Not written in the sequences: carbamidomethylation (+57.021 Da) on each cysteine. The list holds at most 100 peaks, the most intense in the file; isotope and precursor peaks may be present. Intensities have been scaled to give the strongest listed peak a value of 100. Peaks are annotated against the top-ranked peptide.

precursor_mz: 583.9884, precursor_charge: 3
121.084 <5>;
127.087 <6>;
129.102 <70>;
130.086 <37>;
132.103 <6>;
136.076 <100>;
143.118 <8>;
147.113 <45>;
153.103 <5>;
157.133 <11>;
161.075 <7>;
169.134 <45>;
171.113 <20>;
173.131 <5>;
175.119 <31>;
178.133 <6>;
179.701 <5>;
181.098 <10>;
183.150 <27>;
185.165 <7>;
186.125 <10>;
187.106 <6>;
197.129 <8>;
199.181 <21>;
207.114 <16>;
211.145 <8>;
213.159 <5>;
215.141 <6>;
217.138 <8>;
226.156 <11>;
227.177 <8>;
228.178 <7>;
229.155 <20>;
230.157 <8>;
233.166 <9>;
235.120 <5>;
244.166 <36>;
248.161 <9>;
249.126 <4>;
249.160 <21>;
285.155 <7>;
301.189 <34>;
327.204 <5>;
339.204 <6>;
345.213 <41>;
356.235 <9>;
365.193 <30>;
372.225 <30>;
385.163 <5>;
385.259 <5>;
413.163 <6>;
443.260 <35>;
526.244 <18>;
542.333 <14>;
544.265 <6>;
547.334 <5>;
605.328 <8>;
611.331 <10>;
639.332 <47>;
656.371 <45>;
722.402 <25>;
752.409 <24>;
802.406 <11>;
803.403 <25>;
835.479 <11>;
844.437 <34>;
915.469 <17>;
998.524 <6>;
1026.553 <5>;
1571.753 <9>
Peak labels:
m/z 129.102: y1-H2O
m/z 130.086: y1-NH3
m/z 147.113: y1
m/z 226.156: y2-H2O
m/z 244.166: y2
m/z 285.155: internal NVA
m/z 301.189: y3
m/z 365.193: b3
m/z 372.225: y4
m/z 443.260: y5
m/z 542.333: y6
m/z 656.371: y7
m/z 722.402: b6
m/z 835.479: b7
m/z 844.437: y9
m/z 915.469: y10
Suggested sequence: INHPIFLAGMNVAAGPK - 0.99
Modified residues: none
Elemental formula: C80H128N22O20S
Calculated mass: 1748.9396 Da
Mass error: +2.2 ppm
Matched intensity: 40%
Bond coverage: 11 of 16
Protein match: Nitronate monooxygenase domain-containing protein (SMACR_01661, A0A8S9A171)
Protein's organism: Sordaria macrospora
Stretches of unproven order: I1-H3, P4-F6, G9-M10

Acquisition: The material is from Sordaria macrospora. Proximity labeling (BioID) with a smaller miniTurboID biotin ligase was tested in the filamentous fungus Sordaria macrospora, using the STRIPAK interactor SCI1 as bait. Strains expressing SCI1-TurboID, SCI1-miniTurboID (complementing a sci1 deletion) or free TurboID (control) were grown in three biological replicates, and biotinylated proteins were enriched and identified by label-free LC-MS. Sample details: material: mycelium, biotin affinity-enriched proteins; medium: Biomalt maize medium. Peptides were produced with trypsin as the protease. Mass spectrometer: Q Exactive HF. Fragment m/z values are singly charged equivalents where a charge could be assigned, and as recorded otherwise.